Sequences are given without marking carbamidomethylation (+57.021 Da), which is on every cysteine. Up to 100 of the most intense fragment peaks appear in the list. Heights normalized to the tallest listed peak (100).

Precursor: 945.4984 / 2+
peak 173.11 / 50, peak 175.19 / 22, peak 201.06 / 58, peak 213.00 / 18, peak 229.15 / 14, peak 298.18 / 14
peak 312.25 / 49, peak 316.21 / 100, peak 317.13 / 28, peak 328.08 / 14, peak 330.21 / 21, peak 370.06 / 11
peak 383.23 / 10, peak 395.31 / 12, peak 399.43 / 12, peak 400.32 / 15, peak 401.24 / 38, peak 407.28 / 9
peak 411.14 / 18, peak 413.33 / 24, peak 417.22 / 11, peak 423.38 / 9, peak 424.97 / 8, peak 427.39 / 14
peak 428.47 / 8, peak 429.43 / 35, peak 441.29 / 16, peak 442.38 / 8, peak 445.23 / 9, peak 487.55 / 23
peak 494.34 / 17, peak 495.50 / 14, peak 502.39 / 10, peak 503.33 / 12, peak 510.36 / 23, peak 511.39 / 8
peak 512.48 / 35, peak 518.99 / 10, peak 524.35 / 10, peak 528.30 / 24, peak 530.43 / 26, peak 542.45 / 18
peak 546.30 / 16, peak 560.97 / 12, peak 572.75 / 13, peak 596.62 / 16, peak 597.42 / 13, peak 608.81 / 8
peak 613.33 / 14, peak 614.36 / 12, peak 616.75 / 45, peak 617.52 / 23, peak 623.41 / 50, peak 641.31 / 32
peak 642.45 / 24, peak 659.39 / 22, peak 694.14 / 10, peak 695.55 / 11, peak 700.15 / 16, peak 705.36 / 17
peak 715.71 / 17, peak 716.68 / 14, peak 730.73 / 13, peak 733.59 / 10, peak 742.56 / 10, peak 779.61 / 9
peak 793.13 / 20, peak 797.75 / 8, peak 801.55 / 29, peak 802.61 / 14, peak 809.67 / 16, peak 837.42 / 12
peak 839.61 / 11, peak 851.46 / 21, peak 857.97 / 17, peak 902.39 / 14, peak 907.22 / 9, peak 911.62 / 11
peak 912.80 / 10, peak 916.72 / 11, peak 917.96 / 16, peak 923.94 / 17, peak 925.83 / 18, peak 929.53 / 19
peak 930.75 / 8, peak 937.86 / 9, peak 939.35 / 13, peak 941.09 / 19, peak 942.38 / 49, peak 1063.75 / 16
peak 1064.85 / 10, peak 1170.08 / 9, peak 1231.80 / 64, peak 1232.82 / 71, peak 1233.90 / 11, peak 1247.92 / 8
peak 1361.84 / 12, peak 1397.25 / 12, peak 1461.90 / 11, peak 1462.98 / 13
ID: TVDLTEPAFDALTDLLR [secure, 99%]
Chemical formula: C84H136N20O29; Monoisotopic mass: 1888.9782 Da; Precursor mass error: +2.1 ppm; Cleavages seen: 10 of 16; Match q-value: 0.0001; Source protein: AAA family ATPase (BK022_17935, A0A1S1P4R8); Neutral mass: 1888.982 Da; Stretches of unproven order: T1-V2, P7-A8, A11-D14
Assigned peaks: a2 = 173.11, y1 = 175.19, b2 = 201.06, b3-H2O = 298.18, b3 = 316.21, y3 = 401.24, b4-H2O = 411.14, b4 = 429.43, a5 = 502.39, b5-H2O = 512.48, b5 = 530.43, y11++ = 616.75, b6-H2O = 641.31, b6 = 659.39, y7 = 801.55, y7 13C = 802.61, y8 = 916.72, y9 = 1063.75, y9 13C = 1064.85, y11 = 1231.80, y13 = 1461.90

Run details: The sample was taken from Methylorubrum extorquens PA1. Proteolytic enzyme: trypsin. The instrument was Orbitrap Fusion, and the fragmentation method was HCD. Fragment masses are of low resolution, good to about 0.5 m/z.